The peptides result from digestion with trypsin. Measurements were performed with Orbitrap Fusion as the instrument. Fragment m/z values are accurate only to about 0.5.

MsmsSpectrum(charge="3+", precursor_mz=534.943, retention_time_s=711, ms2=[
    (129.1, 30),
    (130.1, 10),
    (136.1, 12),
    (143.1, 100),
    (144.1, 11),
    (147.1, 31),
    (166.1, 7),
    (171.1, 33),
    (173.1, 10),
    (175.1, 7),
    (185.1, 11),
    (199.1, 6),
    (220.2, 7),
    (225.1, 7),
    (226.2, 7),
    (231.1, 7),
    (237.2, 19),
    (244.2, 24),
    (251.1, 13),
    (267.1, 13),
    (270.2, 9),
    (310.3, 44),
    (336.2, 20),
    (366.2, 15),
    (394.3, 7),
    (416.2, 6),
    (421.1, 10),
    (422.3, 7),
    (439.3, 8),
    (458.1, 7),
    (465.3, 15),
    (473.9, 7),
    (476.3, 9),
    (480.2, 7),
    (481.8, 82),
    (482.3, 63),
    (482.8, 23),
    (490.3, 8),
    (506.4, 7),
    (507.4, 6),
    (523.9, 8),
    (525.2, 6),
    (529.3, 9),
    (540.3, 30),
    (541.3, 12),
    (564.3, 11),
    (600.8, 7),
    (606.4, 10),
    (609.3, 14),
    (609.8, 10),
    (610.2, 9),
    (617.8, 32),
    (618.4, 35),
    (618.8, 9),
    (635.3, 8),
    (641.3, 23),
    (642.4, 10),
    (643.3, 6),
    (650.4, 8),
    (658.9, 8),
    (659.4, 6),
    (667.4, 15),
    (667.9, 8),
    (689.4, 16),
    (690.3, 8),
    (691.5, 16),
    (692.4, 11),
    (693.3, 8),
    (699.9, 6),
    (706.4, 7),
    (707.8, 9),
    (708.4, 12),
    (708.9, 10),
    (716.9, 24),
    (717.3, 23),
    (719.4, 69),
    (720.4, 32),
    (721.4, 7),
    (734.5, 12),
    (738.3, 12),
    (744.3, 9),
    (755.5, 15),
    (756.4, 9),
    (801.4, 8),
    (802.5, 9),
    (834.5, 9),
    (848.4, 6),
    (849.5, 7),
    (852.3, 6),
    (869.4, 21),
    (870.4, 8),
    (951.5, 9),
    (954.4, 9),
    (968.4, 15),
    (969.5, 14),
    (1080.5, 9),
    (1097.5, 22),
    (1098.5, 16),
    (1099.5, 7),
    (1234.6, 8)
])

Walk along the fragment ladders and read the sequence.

Precursor m/z = 534.943, charge = 3+, neutral mass = 1601.807 Da.

Series: y; read from: C-terminus; start: water plus a proton (19.018):
y1 147.1: +128.1 = K/Q
y2 310.3: +163.2 = Y
y3 439.3: +129.0 = E
y4 540.3: +101.0 = T
y5 641.3: +101.0 = T
y6 755.5: +114.2 = N
y7 869.4: +113.9 = N
y8 968.4: +99.0 = V
y9 1097.5: +129.1 = E
y10 1234.6: +137.1 = H
Beyond the last y ion, up to the whole peptide (MH+): 368.2 = a gap, left open

b series, read from the N-terminus, starting from a proton (1.007):
b2 171.1: +170.1 = maybe A + V, or G + L/I; order not shown
b3 270.2: +99.1 = V
b5 506.4: +236.2 = maybe H + V; order not shown
b6 635.3: +128.9 = E
b7 734.5: +99.2 = V
b8 848.4: +113.9 = N

Between the cleavages of b 270.2 and y 1234.6, by the precursor mass: 99.0 = V

Partial sequence: [170.1]VVHEVNNTTEY(K/Q).

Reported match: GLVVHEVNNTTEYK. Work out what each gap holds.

170.1: GL, 170.106 by calculation
The whole peptide comes to 1601.805 Da, against 1601.807 measured.

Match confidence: confident, 99%
Labelled peaks: 147.1 y1 | 310.3 y2 | 439.3 y3 | 220.2 y3++ | 540.3 y4 | 641.3 y5 | 755.5 y6 | 869.4 y7 | 968.4 y8 | 1097.5 y9 | 1234.6 y10 | 617.8 y10++ | 667.4 y11++ | 716.9 y12++ | 171.1 b2 | 270.2 b3 | 506.4 b5 | 635.3 b6 | 734.5 b7 | 848.4 b8 | 481.8 b9++ | 129.1 y1-H2O | 738.3 y6-NH3 | 951.5 y8-NH3 | 1080.5 y9-NH3 | 143.1 a2 | 136.1 imm(Y) | 541.3 y4 M+1 | 642.4 y5 M+1 | 756.4 y6 M+1 | 870.4 y7 M+1 | 1098.5 y9 M+1